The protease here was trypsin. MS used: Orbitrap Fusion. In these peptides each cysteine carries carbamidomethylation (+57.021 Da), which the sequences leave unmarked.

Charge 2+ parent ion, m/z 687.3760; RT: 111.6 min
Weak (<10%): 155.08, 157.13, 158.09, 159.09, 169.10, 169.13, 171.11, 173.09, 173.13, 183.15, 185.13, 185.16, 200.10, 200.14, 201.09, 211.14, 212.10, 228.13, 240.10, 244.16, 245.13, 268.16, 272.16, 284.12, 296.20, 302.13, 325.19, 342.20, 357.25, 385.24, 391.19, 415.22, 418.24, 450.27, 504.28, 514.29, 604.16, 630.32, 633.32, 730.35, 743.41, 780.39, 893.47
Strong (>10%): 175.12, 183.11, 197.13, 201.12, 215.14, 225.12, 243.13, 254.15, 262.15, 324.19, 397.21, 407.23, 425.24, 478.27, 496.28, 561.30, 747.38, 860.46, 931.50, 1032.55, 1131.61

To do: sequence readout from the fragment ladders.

Taking the precursor at m/z 687.3760 with its charge of 2+, we get a neutral mass of 1372.737 Da.

We read the y series from the C-terminus, starting from water plus a proton (19.018):
y1 175.12: +156.10 = R
y2 262.15: +87.03 = S
y3 391.19: +129.04 = E
y4 504.28: +113.09 = L/I
y5 561.30: +57.02 = G
y6 747.38: +186.08 = W
y7 860.46: +113.08 = L/I
y8 931.50: +71.04 = A
y9 1032.55: +101.05 = T
y10 1131.61: +99.06 = V
From the final y ion to the full peptide (MH+): 242.13 = possibly E + L/I, or K + N

b series, N-terminal end first, starting from the mass of a proton (1.007):
b2 243.13: +242.12 = possibly E + L/I, or K + N
b3 342.20: +99.07 = V
b5 514.29: +172.09 = possibly A + T

The steps fix [242.12 Da]VTALWGLESR, where a mass stands for residues that they leave open. Mass does not tell L from I, so L stands for either.

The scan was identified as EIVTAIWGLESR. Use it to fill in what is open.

242.12: EI, 242.127 by calculation
Total: 1372.735 Da calculated, 1372.737 Da from the precursor.

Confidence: almost certain
Peak identities:
175.12  y1
262.15  y2
391.19  y3
504.28  y4
561.30  y5
747.38  y6
860.46  y7
931.50  y8
1032.55  y9
1131.61  y10
243.13  b2
342.20  b3
514.29  b5
158.09  y1-NH3
245.13  y2-NH3
730.35  y6-NH3
225.12  b2-H2O
324.19  b3-H2O
425.24  b4-H2O
496.28  b5-H2O
215.14  a2
155.08  int. TA-H2O
157.13  int. AI-CO
171.11  int. GL
173.09  int. TA
173.13  int. VT-CO
183.11  int. VT-H2O
185.13  int. AI
201.12  int. VT
254.15  int. VTA-H2O
272.16  int. VTA
385.24  int. IVTA
159.09  imm. W